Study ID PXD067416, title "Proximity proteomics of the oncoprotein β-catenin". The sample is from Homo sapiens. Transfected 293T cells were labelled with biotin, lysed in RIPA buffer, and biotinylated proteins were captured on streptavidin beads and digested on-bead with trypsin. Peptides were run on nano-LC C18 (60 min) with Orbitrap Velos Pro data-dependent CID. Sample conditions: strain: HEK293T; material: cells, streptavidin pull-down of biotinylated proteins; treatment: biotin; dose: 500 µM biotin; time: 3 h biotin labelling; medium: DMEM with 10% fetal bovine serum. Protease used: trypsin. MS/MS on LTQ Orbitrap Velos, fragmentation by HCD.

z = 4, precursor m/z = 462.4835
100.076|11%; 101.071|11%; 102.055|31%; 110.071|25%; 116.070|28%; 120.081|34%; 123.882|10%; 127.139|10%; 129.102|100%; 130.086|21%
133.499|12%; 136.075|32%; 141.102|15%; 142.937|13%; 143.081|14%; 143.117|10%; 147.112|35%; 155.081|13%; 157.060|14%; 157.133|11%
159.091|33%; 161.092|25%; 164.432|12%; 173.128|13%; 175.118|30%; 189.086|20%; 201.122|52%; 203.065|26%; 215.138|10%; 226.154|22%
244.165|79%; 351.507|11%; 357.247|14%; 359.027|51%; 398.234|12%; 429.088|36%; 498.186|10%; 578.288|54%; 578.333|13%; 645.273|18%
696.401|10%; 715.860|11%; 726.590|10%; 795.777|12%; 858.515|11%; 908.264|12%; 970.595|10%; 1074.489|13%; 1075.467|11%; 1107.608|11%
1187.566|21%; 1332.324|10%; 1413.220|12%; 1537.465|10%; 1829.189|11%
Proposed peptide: TSDLMDRNNEWKLPK
ID confidence: fairly confident
Not ruled out: none found
Theoretical neutral mass: 1845.9043 Da
Cleavages seen: 5 of 14
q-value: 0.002
Protein match: Transcription elongation factor SPT6 (SUPT6H, Q7KZ85)
Measured neutral mass: 1845.905 Da
What each peak is: y1-H2O at 129.102, y2 at 244.165, y1 at 147.112, imm. W at 159.091, imm. E at 102.055, a2 at 161.092, y2-H2O at 226.154, y1-NH3 at 130.086, b2 at 189.086, y3 at 357.247, y11++ at 715.860